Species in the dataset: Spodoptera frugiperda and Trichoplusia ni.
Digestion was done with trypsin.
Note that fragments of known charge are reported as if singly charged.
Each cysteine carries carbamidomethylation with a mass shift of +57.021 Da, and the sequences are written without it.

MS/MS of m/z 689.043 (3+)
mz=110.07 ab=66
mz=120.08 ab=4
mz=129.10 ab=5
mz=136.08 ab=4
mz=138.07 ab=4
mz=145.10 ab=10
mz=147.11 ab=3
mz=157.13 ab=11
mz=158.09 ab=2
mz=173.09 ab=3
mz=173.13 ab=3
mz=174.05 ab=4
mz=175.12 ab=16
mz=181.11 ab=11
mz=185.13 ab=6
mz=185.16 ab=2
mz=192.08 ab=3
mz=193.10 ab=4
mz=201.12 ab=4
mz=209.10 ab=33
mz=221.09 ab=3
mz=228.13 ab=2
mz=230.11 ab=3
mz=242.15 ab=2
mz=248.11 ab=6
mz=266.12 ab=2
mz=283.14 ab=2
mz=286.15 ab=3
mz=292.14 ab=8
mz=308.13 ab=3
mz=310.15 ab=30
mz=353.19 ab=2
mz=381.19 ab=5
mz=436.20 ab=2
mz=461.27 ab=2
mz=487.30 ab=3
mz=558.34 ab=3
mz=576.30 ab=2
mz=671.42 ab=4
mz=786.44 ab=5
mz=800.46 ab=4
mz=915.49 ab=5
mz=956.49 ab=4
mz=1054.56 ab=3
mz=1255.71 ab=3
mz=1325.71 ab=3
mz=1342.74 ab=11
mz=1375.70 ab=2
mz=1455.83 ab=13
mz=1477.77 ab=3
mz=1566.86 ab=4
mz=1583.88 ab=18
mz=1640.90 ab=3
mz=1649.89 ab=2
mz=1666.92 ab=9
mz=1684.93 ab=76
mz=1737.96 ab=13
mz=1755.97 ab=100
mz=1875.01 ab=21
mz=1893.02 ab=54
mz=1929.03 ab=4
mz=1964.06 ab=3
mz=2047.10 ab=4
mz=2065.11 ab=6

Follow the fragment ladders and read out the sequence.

A neutral mass of 2064.107 Da follows from the precursor at m/z 689.043 with charge 3+.

y ions: C-terminus first, starting mass water plus a proton (19.018):
y1 175.12: +156.10 = R
y? 487.30: +312.18 = an open gap
y? 558.34: +71.04 = A
y? 671.42: +113.08 = L/I
y? 800.46: +129.04 = E
y? 915.49: +115.03 = D
y? 1255.71: +340.22 = an open gap
y? 1342.74: +87.03 = S
y? 1455.83: +113.09 = L/I
y? 1583.88: +128.05 = Q
y? 1684.93: +101.05 = T
y? 1755.97: +71.04 = A
y? 1893.02: +137.05 = H
y? 1964.06: +71.04 = A
Going from the last y ion to the whole peptide (MH+): 101.05 = T

b series, read from the N-terminus, beginning at a proton (1.007):
b2 173.09: +172.08 = a mass that would fit A + T
b3 310.15: +137.06 = H
b4 381.19: +71.04 = A

Partial sequence: TAHATQLS{340.22}DELA{312.18}R. L = Leu or Ile.

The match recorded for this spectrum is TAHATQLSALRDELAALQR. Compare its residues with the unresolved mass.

- ALR: calculated 340.222, observed 340.22
- ALQ: calculated 312.180, observed 312.18
The whole peptide comes to 2064.108 Da, against 2064.107 measured.

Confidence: 0.99
Peak assignments: 110.07 [imm(H)], 145.10 [a2], 157.13 [internal AL-CO], 158.09 [y1-NH3], 173.09 [b2], 173.13 [internal LS-CO], 175.12 [y1], 181.11 [internal AH-CO], 185.13 [internal AL], 201.12 [internal LS], 209.10 [internal AH], 230.11 [internal TQ], 242.15 [internal QL], 286.15 [y2-NH3], 292.14 [b3-H2O], 310.15 [b3], 353.19 [a4], 381.19 [b4], 487.30 [y4], 558.34 [y5], 671.42 [y6], 800.46 [y7], 915.49 [y8], 1054.56 [y9-NH3], 1255.71 [y11], 1325.71 [y12-NH3], 1342.74 [y12], 1455.83 [y13], 1566.86 [y14-NH3], 1583.88 [y14], 1666.92 [y15-H2O], 1684.93 [y15], 1737.96 [y16-H2O], 1755.97 [y16], 1875.01 [y17-H2O], 1893.02 [y17], 1964.06 [y18], 2065.11 [prec]